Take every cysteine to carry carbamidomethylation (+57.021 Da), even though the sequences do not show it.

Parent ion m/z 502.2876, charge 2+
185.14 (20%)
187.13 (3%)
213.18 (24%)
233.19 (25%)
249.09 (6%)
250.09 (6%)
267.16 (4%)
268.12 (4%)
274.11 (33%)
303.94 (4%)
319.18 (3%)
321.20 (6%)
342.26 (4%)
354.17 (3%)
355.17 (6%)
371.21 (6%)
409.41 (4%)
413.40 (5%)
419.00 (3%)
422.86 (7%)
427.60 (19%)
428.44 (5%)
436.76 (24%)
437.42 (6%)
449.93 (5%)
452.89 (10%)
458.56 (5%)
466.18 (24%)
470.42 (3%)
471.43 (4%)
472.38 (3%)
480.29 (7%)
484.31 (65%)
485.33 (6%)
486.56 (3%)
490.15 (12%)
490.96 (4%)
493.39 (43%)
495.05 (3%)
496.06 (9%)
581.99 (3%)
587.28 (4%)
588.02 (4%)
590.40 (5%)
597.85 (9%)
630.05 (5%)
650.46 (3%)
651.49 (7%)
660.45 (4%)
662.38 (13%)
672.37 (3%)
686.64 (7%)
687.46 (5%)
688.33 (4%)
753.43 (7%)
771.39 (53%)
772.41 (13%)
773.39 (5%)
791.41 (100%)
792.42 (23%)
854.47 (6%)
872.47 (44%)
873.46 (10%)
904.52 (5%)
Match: VLEKDSVTL, probability 0.99
Mass error: +0.9 ppm; Explained intensity: 55%; Bond coverage: 7 of 8; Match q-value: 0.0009
Fragment ions: 185.14 (a2), 213.18 (b2), 233.19 (y2), 342.26 (b3), 436.76 (b8++), 452.89 (y8++), 470.42 (b4), 493.39 (precursor-H2O++), 662.38 (y6), 672.37 (b6), 753.43 (b7-H2O), 771.39 (b7), 772.41 (b7 iso1), 791.41 (y7), 792.42 (y7 iso1), 854.47 (b8-H2O), 872.47 (b8), 873.46 (b8 iso1), 904.52 (y8)

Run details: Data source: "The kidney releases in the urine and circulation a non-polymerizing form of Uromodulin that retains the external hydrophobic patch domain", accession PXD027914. The sample material stems from Homo sapiens. Digestion enzyme: chymotrypsin. MS/MS fragmentation: CID. Fragment m/z values are accurate only to about 0.5.